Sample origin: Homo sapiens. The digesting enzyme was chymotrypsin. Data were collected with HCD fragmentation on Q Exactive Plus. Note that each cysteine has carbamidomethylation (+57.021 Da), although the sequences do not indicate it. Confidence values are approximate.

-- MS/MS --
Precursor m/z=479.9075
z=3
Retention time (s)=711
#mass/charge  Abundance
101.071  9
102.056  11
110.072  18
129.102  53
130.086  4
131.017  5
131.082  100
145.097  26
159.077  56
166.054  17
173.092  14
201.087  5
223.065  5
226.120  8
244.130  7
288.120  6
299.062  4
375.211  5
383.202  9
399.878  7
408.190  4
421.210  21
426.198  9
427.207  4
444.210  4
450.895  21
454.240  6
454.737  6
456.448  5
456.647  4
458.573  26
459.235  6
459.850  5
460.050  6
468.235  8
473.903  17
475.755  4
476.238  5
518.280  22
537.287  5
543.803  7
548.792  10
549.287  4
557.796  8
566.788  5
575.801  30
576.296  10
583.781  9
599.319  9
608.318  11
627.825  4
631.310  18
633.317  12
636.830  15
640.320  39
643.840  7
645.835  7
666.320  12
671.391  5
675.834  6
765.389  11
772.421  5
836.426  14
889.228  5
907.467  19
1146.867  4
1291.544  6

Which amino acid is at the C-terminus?
Methionine, written M.

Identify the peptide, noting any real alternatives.
SAEDKAAVERSKM(+15.99) [0.90]

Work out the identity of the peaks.
102.06 imm E | 131.08 a2+ | 159.08 b2+ | 166.05 y1+ | 173.09 internal-AE-CO | 201.09 internal-AE | 244.13 internal-DK | 288.12 b3+ | 383.20 y6++ | 444.21 internal-AEDK | 450.90 y12+++ | 454.24 y8++ | 458.57 parent-CH4SO+++ | 473.90 parent-H2O+++ | 518.28 y9++ | 537.29 y4+ | 543.80 y10-CH4SO++ | 566.79 y10-H2O++ | 575.80 y10++ | 608.32 y11-CH4SO++ | 627.83 b12-H2O++ | 631.31 y11-H2O++ | 636.83 b12++ | 640.32 y11++ | 643.84 y12-CH4SO++ | 666.32 y5+ | 675.83 y12++ | 765.39 y6+ | 836.43 y7+ | 907.47 y8+